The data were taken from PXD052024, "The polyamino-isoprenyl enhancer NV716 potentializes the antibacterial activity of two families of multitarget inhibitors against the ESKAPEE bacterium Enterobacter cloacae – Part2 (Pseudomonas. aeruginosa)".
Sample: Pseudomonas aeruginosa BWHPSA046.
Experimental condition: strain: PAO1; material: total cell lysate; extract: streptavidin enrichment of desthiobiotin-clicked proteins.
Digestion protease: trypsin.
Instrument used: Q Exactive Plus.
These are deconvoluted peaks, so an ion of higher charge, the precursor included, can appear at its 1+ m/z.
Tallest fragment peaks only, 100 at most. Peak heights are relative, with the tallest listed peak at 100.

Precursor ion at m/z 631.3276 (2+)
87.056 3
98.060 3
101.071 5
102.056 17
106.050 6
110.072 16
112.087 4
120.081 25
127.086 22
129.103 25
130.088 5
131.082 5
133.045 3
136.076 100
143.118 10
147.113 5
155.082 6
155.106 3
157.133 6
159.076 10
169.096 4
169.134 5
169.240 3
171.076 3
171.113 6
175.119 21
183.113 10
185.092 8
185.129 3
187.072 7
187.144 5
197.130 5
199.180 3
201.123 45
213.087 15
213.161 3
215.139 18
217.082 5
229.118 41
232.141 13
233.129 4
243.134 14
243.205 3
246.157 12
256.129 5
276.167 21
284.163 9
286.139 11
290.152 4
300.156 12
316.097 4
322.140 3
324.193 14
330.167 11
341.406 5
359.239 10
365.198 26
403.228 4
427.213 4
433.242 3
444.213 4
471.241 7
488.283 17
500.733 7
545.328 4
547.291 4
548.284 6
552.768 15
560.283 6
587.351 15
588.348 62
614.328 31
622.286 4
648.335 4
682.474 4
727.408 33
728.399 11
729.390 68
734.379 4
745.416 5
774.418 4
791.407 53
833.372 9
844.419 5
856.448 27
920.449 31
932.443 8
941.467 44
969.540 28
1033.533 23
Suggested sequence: EVLEGM[Oxidation]VELAR
Estimated confidence: high
Other contenders: n/a
Chemical formula: C53H92N14O19S | Calculated monoisotopic mass: 1260.6384 Da | Explained intensity: 34% | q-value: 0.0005 | Order taken from the database: E1-V2
Peak annotations: 102.056 [a1] | 112.087 [imm(R-NH3)] | 175.119 [y1] | 201.123 [a2] | 229.118 [b2] | 246.157 [y2] | 300.156 [int. LEG] | 324.193 [b3-H2O] | 359.239 [y3] | 471.241 [b4] | 488.283 [y4] | 587.351 [y5] | 727.408 [y7-CH4SO] | 734.379 [y6] | 791.407 [y7] | 856.448 [y8-CH4SO] | 920.449 [y8] | 969.540 [y9-CH4SO] | 1033.533 [y9]